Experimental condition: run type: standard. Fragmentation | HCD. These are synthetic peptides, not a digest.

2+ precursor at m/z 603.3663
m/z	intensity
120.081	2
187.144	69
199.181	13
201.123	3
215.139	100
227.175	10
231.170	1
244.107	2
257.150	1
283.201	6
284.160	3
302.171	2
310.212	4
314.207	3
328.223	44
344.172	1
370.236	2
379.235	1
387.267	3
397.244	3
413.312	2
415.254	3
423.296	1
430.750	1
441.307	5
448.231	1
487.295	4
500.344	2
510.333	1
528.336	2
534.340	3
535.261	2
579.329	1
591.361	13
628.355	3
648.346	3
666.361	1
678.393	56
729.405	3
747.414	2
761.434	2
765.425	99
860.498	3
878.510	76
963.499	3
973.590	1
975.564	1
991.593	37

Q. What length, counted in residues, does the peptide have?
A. A total of 11 residues.

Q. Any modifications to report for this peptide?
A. No.

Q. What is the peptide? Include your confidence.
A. TLILSSGFRLV
Confidence: 0.99

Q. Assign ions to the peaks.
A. 120.08 imm F; 187.14 a2; 199.18 int LI-CO; 201.12 int LS; 215.14 b2; 227.18 int LI; 231.17 y2; 310.21 b3-H2O; 314.21 int ILS; 328.22 b3; 413.31 a4; 423.30 b4-H2O; 430.75 y8-H2O++; 441.31 b4; 448.23 int SGFR; 487.30 y9-H2O++; 500.34 a5; 510.33 b5-H2O; 528.34 b5; 534.34 y4; 591.36 y5; 678.39 y6; 747.41 y7-H2O; 765.43 y7; 860.50 y8-H2O; 878.51 y8; 973.59 y9-H2O; 975.56 b9; 991.59 y9

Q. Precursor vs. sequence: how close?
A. Using the theoretical m/z of 603.3663, one obtains an error of +0.1 ppm.

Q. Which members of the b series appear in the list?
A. b2, b3, b4, b5 and b9.

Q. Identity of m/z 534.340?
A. m/z 534.340, ion y4, the last 4 residues (FRLV), charge 1+.

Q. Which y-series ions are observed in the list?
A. y2, y4, y5, y6, y7, y8 and y9.